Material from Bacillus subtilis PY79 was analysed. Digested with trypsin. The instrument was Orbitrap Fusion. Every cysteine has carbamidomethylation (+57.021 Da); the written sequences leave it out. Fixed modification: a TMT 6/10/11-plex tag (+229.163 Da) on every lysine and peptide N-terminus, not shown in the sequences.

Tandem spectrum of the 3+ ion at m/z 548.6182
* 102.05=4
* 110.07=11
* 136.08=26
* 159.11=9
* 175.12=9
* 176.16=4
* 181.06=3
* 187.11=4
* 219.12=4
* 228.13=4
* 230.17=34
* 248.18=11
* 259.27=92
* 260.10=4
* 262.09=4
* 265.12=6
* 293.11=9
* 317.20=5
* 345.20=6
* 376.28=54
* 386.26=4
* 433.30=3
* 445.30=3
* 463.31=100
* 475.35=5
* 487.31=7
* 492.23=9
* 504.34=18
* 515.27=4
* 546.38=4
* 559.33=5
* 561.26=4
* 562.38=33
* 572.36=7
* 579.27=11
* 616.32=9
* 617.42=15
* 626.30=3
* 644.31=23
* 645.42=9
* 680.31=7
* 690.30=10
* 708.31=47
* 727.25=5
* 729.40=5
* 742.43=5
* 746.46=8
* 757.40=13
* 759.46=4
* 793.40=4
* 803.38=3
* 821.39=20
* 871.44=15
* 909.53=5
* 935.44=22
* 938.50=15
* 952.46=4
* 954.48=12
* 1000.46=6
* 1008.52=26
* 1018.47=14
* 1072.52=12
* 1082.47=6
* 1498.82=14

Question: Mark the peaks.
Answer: 376.28 [y1 +K], 463.31 [y2 +S], 562.38 [y3 +V], 345.20 [b1 +D], 492.23 [b2 +M[Oxidation]], 579.27 [b3 +S], 708.31 [b4 +E], 821.39 [b5 +L], 935.44 [b6 +N], 1082.47 [b7 +M[Oxidation]], 445.30 [y2-H2O], 645.42 [y4-CH4SO], 759.46 [y5-CH4SO], 515.27 [b3-CH4SO], 561.26 [b3-H2O], 644.31 [b4-CH4SO], 690.30 [b4-H2O], 757.40 [b5-CH4SO], 803.38 [b5-H2O], 871.44 [b6-CH4SO], 1018.47 [b7-CH4SO], 317.20 [a1], 680.31 [a4], 793.40 [a5], 102.05 [imm(E)], 230.17 [intact tag]

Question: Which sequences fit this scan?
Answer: DM[Oxidation]SELNM[Oxidation]VSK, probability 0.99

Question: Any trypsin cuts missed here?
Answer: No missed cleavages.

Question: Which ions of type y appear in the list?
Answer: y1, y2 and y3.

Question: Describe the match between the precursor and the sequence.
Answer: The calculated m/z is 548.6177, so the error is +1.0 ppm.

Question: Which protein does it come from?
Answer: Uncharacterized protein YfhS (yfhS, O31585), residues 6 to 15.